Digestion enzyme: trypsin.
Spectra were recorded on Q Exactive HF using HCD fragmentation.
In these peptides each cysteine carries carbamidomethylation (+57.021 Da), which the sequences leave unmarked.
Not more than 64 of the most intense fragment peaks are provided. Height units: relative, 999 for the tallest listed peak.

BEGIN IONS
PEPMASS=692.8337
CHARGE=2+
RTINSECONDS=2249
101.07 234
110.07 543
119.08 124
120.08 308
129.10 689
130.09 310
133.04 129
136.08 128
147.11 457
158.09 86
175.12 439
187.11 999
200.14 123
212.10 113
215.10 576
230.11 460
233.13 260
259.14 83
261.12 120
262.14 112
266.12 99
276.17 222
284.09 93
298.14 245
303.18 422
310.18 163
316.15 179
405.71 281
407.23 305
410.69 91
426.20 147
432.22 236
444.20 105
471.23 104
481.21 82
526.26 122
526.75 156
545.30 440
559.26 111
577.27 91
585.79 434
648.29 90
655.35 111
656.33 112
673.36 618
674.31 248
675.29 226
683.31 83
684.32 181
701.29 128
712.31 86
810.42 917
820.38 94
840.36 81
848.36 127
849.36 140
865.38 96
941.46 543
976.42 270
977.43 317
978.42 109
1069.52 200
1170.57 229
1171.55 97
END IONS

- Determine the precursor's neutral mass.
  1383.653 Da, i.e. (m/z − 1.00728) × 2.

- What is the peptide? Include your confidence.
  DVTQMHQLEGAR (confident)

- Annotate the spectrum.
  187.11  a2
810.42  y7
673.36  y6
215.10  b2
110.07  imm. H
941.46  y8
230.11  int TQ
545.30  y5
175.12  y1
585.79  y10^2+
303.18  y3
405.71  y7^2+
298.14  b3-H2O
432.22  y4
101.07  imm. Q
1170.57  y10
1069.52  y9
684.32  p-NH3^2+
316.15  b3
526.75  y9-NH3^2+
426.20  b4-H2O
526.26  y9-H2O^2+
212.10  int TQ-H2O
655.35  y6-H2O
444.20  b4
471.23  y8^2+
266.12  int HQ
577.27  y10-NH3^2+
158.09  y1-NH3
712.31  b6
840.36  b7

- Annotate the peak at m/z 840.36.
  The peak at m/z 840.36 is b7: the first 7 residues (DVTQMHQ), charge 1+.

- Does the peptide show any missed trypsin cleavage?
  No missed cleavages.

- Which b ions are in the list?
  b2, b3, b4, b6 and b7.

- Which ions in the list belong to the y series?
  y1, y3, y4, y5, y6, y7, y8, y9 and y10.